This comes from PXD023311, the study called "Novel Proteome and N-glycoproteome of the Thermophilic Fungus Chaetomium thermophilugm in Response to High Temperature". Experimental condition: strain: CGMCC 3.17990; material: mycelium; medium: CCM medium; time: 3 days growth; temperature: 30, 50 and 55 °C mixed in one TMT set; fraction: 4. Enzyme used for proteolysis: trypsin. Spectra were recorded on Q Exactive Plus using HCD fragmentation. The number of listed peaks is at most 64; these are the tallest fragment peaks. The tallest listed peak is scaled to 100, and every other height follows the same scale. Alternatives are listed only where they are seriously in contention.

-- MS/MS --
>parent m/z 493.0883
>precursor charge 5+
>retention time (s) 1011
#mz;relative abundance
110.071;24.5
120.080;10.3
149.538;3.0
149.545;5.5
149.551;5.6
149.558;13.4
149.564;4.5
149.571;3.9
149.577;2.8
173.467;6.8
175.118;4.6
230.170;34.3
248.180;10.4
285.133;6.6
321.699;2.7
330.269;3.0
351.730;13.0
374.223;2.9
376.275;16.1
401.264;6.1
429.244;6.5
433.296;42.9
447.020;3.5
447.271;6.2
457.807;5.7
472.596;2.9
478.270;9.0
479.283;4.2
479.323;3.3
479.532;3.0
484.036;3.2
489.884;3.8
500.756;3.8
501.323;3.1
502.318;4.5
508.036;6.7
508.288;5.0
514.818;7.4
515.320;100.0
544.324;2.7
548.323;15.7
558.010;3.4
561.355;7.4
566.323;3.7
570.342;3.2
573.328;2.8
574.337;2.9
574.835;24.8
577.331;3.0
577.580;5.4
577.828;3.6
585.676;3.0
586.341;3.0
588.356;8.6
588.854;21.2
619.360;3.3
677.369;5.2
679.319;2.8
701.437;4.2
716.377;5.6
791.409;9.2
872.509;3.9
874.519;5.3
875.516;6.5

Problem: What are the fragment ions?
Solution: 376.275 (y1) | 433.296 (y2) | 548.323 (y3) | 677.369 (y4) | 791.409 (y5) | 574.835 (y6(2+)) | 429.244 (y7(3+)) | 478.270 (y8(3+)) | 351.730 (b2(2+)) | 401.264 (b3(2+)) | 457.807 (b4(2+)) | 515.320 (b5(2+)) | 588.854 (b6(2+)) | 566.323 (y6-NH3(2+)) | 285.133 (internal-FH) | 716.377 (internal-K(tmt)NEN(deam)) | 110.071 (Imm-H) | 120.080 (Imm-F) | 230.170 (intact tag)

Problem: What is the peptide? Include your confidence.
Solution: (tmt)-K(tmt)DVLDFHK(tmt)NEN(deam)GK(tmt) - very high

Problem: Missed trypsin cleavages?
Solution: The enzyme failed to cut after K1 and K8, giving a count of 2.

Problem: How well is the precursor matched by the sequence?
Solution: The calculated value is m/z 493.0902, and the resulting error is -3.9 ppm.

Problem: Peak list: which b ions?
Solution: b2, b3, b4, b5 and b6.

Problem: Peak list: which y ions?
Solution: y1, y2, y3, y4, y5, y6, y7 and y8.